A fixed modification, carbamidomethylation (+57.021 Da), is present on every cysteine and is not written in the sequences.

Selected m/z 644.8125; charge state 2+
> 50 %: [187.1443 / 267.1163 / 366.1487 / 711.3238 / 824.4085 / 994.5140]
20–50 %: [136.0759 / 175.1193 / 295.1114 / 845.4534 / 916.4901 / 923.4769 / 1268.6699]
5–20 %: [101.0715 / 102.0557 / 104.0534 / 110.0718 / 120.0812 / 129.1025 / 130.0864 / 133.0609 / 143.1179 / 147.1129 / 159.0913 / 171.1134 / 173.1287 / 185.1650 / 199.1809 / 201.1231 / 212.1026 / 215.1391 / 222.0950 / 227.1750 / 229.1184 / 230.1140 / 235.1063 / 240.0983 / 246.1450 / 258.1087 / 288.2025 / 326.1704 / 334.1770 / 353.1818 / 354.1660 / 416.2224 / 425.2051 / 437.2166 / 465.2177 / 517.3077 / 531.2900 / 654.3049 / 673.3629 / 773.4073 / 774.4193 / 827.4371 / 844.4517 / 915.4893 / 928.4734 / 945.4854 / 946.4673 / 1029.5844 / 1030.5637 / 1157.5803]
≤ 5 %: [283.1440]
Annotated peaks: 824.4085 (y(7)), 711.3238 (y(6)), 267.1163 (a(2)), 366.1487 (b(3)), 994.5140 (y(9)), 295.1114 (b(2)), 923.4769 (y(8)), 136.0759 (Imm-Y), 175.1193 (y(1)), 104.0534 (Imm-M), 1157.5803 (y(10)), 654.3049 (y(5)), 143.1179 (internal AV-CO), 334.1770 (internal YAV), 235.1063 (internal YA), 465.2177 (b(4)), 171.1134 (internal AV)
Rank 1: MYAVLGCGVYR [high, 99%]
Modifications: only the fixed ones
Elemental formula: C57H89N15O15S2
Calculated mass: 1287.6104 Da
Mass error: +0.0 ppm
Matched intensity: 54%
Bond coverage: 7 of 10
Source protein: Carbamoyl phosphate synthase arginine-specific large chain (Tb05.6E7.720, Q57U86)
Organism: Trypanosoma brucei
Stretches of unproven order: C7-Y10

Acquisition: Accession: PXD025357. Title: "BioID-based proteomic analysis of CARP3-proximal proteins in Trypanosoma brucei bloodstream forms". organism=Trypanosoma brucei. Recorded for this sample: material: cells; time: bloodstream form. Peptides were produced with trypsin as the protease. Instrument = Q Exactive. Fragment m/z values are singly charged equivalents where a charge could be assigned, and as recorded otherwise.